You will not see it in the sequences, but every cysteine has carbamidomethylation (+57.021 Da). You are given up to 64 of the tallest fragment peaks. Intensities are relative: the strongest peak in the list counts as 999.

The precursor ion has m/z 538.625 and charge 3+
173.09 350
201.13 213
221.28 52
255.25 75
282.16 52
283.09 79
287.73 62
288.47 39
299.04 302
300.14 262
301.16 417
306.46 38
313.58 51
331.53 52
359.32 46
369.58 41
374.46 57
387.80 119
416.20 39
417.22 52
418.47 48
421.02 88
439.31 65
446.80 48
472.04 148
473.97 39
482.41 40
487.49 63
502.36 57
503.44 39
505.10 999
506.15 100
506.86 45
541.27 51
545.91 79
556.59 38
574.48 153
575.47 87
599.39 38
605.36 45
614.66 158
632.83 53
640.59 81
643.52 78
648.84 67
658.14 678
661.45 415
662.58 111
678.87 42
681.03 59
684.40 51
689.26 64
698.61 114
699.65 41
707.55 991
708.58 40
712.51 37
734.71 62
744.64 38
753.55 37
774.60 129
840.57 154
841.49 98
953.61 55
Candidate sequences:
#1 SLVSHSNDLSSLRAK: 99%
Mods: none
Theoretical neutral mass: 1612.8533 Da
Share of listed intensity explained: 52%
Cleavages seen: 10 of 14
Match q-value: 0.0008
Neutral mass: 1612.853 Da
Stretches of unproven order: S1-L2, N7-D8, R13-K15
Labelled peaks:
173.09 350 a2
201.13 213 b2
221.28 52 ?
255.25 75 ?
282.16 52 ?
283.09 79 ?
287.73 62 ?
288.47 39 ?
299.04 302 ?
300.14 262 ?
301.16 417 ?
306.46 38 ?
313.58 51 ?
331.53 52 ?
359.32 46 ?
369.58 41 ?
374.46 57 y3
387.80 119 y7++
416.20 39 ?
417.22 52 ?
418.47 48 ?
421.02 88 b8++
439.31 65 ?
446.80 48 ?
472.04 148 y13+++
473.97 39 ?
482.41 40 ?
487.49 63 y4
502.36 57 y9++
503.44 39 ?
505.10 999 ?
506.15 100 ?
506.86 45 ?
541.27 51 ?
545.91 79 y10++
556.59 38 ?
574.48 153 y5
575.47 87 ?
599.39 38 ?
605.36 45 ?
614.66 158 y11++
632.83 53 ?
640.59 81 ?
643.52 78 y6-H2O
648.84 67 ?
658.14 678 y12++
661.45 415 y6
662.58 111 y6 isotope
678.87 42 ?
681.03 59 ?
684.40 51 ?
689.26 64 ?
698.61 114 y13-H2O++ or b13++
699.65 41 ?
707.55 991 y13++
708.58 40 ?
712.51 37 ?
734.71 62 ?
744.64 38 ?
753.55 37 ?
774.60 129 y7
840.57 154 b8
841.49 98 b8 isotope
953.61 55 b9

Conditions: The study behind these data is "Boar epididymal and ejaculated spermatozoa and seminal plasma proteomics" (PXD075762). The sample under study is from Sus scrofa domesticus. The study characterises the proteomes of boar epididymal spermatozoa, ejaculated spermatozoa and seminal plasma to identify seminal plasma proteins bound to ejaculated sperm. Pooled samples from several boars were separated by SDS-PAGE into 20 gel bands each, and each band was analysed by nanoLC-MS/MS, in technical triplicate for the sperm samples. The sample: strain: Pietrain; material: ejaculated spermatozoa; health: mature fertile; fraction: gel band 16; extract: SDS extraction, SDS-PAGE in-gel tryptic digest. Protein cleavage by trypsin. Precursors were fragmented using CID; instrument: LTQ Orbitrap Velos. Expect fragment mass errors of up to 0.5 m/z.